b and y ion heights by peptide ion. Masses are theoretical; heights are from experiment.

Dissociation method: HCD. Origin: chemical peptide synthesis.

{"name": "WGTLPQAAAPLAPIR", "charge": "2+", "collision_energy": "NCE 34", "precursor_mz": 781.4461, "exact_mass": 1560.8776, "m_z": [175.119, 244.108, 288.203, 345.156, 369.237, 385.256, 456.293, 458.240, 504.303, 552.830, 555.293, 569.377, 609.372, 666.430, 683.351, 737.467, 754.388, 808.504, 825.425, 879.541, 896.462, 1007.600, 1104.652, 1217.736, 1318.784, 1375.806], "h": [3, 12, 1, 39, 1, 8, 3, 2, 1, 13, 1, 1, 1, 30, 1, 15, 1, 21, 1, 25, 1, 9, 100, 3, 1, 2], "label": ["y1", "b2", "y2", "b3", "y7^2", "y3", "y4", "b4", "y10^2", "y11^2", "b5", "y5", "y12^2", "y6", "b6", "y7", "b7", "y8", "b8", "y9", "b9", "y10", "y11", "y12", "y13", "y14"]}

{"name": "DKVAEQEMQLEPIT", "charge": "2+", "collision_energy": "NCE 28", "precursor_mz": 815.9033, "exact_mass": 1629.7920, "m_z": [120.066, 233.150, 244.129, 330.202, 343.198, 400.693, 414.235, 459.245, 466.213, 530.242, 543.277, 572.329, 586.784, 651.306, 671.336, 699.832, 756.374, 800.378, 931.419, 1059.478, 1088.529, 1172.562, 1301.604], "h": [1, 8, 3, 100, 3, 1, 4, 5, 1, 6, 6, 1, 6, 5, 5, 4, 1, 6, 7, 14, 1, 10, 35], "label": ["y1", "y2", "b2", "y3", "b3", "b7^2", "b4", "y4", "b8^2", "b9^2", "b5", "y5", "b10^2", "b11^2", "b6", "b12^2", "b13^2", "b7", "b8", "b9", "y9", "b10", "b11"]}

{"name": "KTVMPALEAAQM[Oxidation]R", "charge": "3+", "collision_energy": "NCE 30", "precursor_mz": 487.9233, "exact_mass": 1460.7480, "m_z": [175.119, 225.610, 230.150, 261.129, 279.159, 296.647, 314.678, 322.154, 329.218, 371.220, 417.711, 435.741, 450.213, 460.259, 471.260, 501.755, 521.250, 557.312, 592.287, 628.349, 721.330, 741.433, 834.414, 870.475, 941.512], "h": [9, 3, 1, 12, 8, 9, 3, 13, 4, 4, 1, 2, 29, 45, 1, 3, 49, 3, 70, 100, 46, 44, 9, 21, 4], "label": ["y1", "y3^2", "b2", "y4^2", "b5^2", "y5^2", "b6^2", "y2", "b3", "b7^2", "y7^2", "b8^2", "y3", "b4", "b9^2", "y9^2", "y4", "b5", "y5", "b6", "y6", "b7", "y7", "b8", "b9"]}

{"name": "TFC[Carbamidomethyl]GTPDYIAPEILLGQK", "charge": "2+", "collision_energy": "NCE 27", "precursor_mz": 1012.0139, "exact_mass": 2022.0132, "m_z": [147.113, 249.123, 332.193, 409.154, 445.277, 466.175, 558.361, 567.223, 671.445, 728.906, 779.430, 887.956, 897.540, 942.366, 968.578, 1055.450, 1081.662, 1244.725, 1359.752, 1456.805, 1557.852, 1614.874], "h": [4, 7, 13, 13, 11, 8, 15, 16, 4, 10, 3, 3, 56, 4, 60, 3, 26, 13, 5, 100, 4, 9], "label": ["y1", "b2", "y3", "b3", "y4", "b4", "y5", "b5", "y6", "y13^2", "y14^2", "y16^2", "y8", "b8", "y9", "b9", "y10", "y11", "y12", "y13", "y14", "y15"]}

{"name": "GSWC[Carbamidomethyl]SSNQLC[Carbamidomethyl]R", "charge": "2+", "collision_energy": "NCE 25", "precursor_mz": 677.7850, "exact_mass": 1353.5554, "m_z": [175.119, 335.150, 491.171, 512.719, 576.292, 605.758, 690.335, 777.367, 864.399, 1024.430], "h": [15, 26, 10, 14, 10, 51, 17, 17, 100, 95], "label": ["y1", "y2", "b4", "y8^2", "y4", "y9^2", "y5", "y6", "y7", "y8"]}

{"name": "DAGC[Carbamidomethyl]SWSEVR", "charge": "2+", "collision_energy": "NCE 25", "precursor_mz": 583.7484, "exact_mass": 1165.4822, "m_z": [175.119, 187.071, 244.093, 274.187, 382.190, 403.230, 404.123, 462.206, 490.262, 490.716, 491.155, 526.235, 676.341, 677.235, 763.373, 893.309, 923.404, 980.425, 992.378], "h": [14, 33, 17, 17, 1, 13, 18, 19, 54, 22, 6, 5, 47, 3, 100, 1, 17, 43, 1], "label": ["y1", "b2", "b3", "y2", "y6^2", "y3", "b4", "y7^2", "y4", "y8^2", "b5", "y9^2", "y5", "b6", "y6", "b8", "y7", "y8", "b9"]}

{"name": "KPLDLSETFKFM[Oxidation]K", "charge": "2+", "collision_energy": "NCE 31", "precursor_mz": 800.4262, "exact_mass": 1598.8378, "m_z": [147.113, 226.155, 294.148, 339.239, 441.217, 454.266, 567.350, 569.312, 631.310, 653.856, 687.852, 716.380, 727.373, 736.379, 783.425, 817.428, 884.472, 946.470, 1031.541, 1033.502, 1146.586, 1159.636, 1261.613, 1306.704, 1374.697, 1471.750], "h": [9, 31, 34, 19, 39, 29, 26, 16, 11, 17, 6, 6, 24, 100, 23, 14, 14, 7, 30, 29, 21, 19, 29, 15, 22, 27], "label": ["y1", "b2", "y2", "b3", "y3", "b4", "b5", "y4", "y10^2", "b11^2", "y11^2", "y5", "b12^2", "y12^2", "b7", "y6", "b8", "y7", "b9", "y8", "y9", "b10", "y10", "b11", "y11", "y12"]}

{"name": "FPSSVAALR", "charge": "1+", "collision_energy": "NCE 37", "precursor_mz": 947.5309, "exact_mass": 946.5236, "m_z": [175.119, 245.128, 288.203, 332.160, 359.240, 419.193, 430.277, 518.261, 529.346, 589.298, 616.378, 660.335, 703.410, 773.419, 800.462], "h": [100, 33, 15, 23, 13, 26, 18, 14, 10, 24, 13, 17, 9, 5, 14], "label": ["y1", "b2", "y2", "b3", "y3", "b4", "y4", "b5", "y5", "b6", "y6", "b7", "y7", "b8", "y8"]}